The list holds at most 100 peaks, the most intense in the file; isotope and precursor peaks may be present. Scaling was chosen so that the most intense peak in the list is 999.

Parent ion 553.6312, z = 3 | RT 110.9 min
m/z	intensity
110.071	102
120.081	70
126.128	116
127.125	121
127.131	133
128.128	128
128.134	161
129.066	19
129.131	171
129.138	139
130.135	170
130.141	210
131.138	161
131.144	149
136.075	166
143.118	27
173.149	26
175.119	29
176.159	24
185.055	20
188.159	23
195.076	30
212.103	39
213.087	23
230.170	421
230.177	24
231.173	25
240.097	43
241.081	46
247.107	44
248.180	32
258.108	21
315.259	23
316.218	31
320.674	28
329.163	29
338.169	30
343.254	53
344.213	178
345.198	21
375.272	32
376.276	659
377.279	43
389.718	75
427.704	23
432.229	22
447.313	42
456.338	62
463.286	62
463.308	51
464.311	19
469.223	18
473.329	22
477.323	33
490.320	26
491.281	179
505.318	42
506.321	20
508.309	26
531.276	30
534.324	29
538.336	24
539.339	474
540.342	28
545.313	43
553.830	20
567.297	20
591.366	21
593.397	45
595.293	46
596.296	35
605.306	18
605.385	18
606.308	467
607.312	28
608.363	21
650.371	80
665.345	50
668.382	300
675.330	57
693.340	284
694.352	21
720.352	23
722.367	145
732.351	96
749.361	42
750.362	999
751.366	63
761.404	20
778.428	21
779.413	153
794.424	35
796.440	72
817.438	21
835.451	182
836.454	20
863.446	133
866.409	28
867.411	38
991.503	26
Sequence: (+229.16)-NFDSGLQEYK(+229.16)
Assignment confidence: confident
Elemental formula: C69[13C]8H117N15[15N]2O23; Calculated mass: 1657.8717 Da; Error: +0.0 ppm; Bond coverage: 9 of 9; Protein match: Occludin (ocln, C5JA71); Protein's organism: Sus scrofa; Order taken from the database: none
Annotated peaks: F immonium at 120.08; reporter ion at 126.13; reporter ion at 127.13; reporter ion at 127.13; reporter ion at 128.13; reporter ion at 128.13; reporter ion at 129.13; reporter ion at 129.14; reporter ion at 130.14; reporter ion at 130.14; reporter ion at 131.14; reporter ion at 131.14; Y immonium at 136.08; whole tag at 230.17; whole tag M+1 at 231.17; QE-H2O internal at 240.10; QE internal at 258.11; a1 at 316.22; b1 at 344.21; y1 at 376.28; y1 M+1 at 377.28; y4-H2O 2+ at 389.72; a2 at 463.29; b2 at 491.28; y2 at 539.34; y2 M+1 at 540.34; b3 at 606.31; b3 M+1 at 607.31; y3-H2O at 650.37; a4 at 665.35; y3 at 668.38; b4-H2O at 675.33; b4 at 693.34; a5 at 722.37; b5-H2O at 732.35; b5 at 750.36; b5 M+1 at 751.37; y4-H2O at 778.43; y4-NH3 at 779.41; y4 at 796.44; a6 at 835.45; a6 M+1 at 836.45; b6 at 863.45; b7 at 991.50

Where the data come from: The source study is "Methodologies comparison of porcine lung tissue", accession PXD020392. The sample originates from Sus scrofa domesticus. Experimental condition: material: lung tissue; tmt mix: control and hydrogen sulfide inhalation lung samples; fraction: fraction 4. Protease for the digest: trypsin. Recorded with HCD fragmentation (instrument: Orbitrap Fusion Lumos).